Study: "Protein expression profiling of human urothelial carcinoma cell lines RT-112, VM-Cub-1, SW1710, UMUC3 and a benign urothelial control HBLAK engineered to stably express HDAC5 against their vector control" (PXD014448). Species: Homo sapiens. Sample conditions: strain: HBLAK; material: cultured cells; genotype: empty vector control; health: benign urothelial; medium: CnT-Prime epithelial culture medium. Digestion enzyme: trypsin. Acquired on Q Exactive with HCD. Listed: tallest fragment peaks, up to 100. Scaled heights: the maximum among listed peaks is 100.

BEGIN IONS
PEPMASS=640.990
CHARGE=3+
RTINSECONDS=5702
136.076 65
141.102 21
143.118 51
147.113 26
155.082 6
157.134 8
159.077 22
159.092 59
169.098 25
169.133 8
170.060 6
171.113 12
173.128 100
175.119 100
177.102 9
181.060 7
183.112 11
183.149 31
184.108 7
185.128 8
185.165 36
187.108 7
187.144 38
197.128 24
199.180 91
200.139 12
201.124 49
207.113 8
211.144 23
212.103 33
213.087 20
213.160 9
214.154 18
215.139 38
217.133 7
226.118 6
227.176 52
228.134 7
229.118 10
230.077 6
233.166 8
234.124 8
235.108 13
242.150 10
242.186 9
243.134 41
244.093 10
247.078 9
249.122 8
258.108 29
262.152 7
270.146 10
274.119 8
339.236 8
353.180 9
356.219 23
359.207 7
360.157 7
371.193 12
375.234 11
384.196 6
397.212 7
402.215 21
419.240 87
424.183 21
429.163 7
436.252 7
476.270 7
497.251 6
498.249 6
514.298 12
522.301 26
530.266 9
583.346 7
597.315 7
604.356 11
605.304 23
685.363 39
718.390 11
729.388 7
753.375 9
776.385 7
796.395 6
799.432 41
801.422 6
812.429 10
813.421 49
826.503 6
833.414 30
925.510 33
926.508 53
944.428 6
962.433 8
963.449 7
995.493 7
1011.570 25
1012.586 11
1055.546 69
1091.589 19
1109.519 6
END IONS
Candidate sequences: {"KIPNPDFFEDLE[+57.0215]PFR": "75%"}
Observed mass: 1919.948 Da
Identified fragments:
- 175.12: y(1)
- 242.19: b(2)
- 339.24: b(3)
- 402.22: y(3)-NH3
- 419.24: y(3)
- 436.25: b(4)-NH3
- 605.30: y(4)
- 718.39: y(5)
- 812.43: b(7)
- 833.41: y(6)
- 1109.52: y(8)